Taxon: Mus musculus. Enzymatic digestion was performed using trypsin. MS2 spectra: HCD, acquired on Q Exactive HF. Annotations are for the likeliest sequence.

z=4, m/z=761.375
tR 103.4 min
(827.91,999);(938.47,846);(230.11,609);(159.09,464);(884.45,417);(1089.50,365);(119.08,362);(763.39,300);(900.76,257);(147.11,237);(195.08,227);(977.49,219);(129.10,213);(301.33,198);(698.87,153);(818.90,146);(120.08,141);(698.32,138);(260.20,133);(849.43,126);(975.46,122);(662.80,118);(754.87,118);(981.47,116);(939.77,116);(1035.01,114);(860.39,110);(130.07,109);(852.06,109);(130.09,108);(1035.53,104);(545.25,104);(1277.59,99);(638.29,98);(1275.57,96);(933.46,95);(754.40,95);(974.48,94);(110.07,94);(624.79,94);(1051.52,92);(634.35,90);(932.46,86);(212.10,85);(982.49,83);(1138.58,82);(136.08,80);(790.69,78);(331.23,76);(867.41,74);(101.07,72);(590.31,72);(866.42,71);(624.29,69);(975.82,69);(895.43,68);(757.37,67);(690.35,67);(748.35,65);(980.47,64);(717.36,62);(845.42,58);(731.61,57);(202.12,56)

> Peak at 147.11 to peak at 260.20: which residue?
The gap is 113.09, which matches leucine or isoleucine (L/I), residue mass 113.08.

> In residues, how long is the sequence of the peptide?
Peptide length = 25 residues.

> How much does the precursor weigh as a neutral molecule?
3041.471 Da; that is (m/z − 1.00728) times 4.

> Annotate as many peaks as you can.
  101.07 Imm-Q
  110.07 Imm-H
  129.10 y(1)-H2O
  130.09 y(1)-NH3
  147.11 y(1)
  159.09 Imm-W
  202.12 a(2)
  212.10 b(2)-H2O
  230.11 b(2)
  260.20 y(2)
  331.23 y(3)
  545.25 b(9) 2+
  634.35 y(11) 2+
  638.29 b(10) 2+
  690.35 y(17) 3+
  698.87 y(12) 2+
  717.36 b(6)
  763.39 y(13) 2+
  818.90 y(14)-H2O 2+
  827.91 y(14) 2+
  884.45 y(15) 2+
  900.76 y(22) 3+
  938.47 y(23) 3+
  974.48 b(8)
  977.49 y(16) 2+
  1035.01 y(17) 2+
  1089.50 b(9)
  1275.57 b(10)

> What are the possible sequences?
  TQLSRMQEDWIEEECHRVEAQLALK | almost certain, 99%

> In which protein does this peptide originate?
Syntaphilin (Snph, Q80U23), residues 112 to 136.

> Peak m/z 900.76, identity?
The ion y(22) 3+ accounts for m/z 900.76: the last 22 residues (SRMQEDWIEEECHRVEAQLALK), charge 3+.

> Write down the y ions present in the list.
y1, y2, y3, y11, y12, y13, y14, y15, y16, y17, y22 and y23.

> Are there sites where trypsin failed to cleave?
2 missed, following R5 and R17.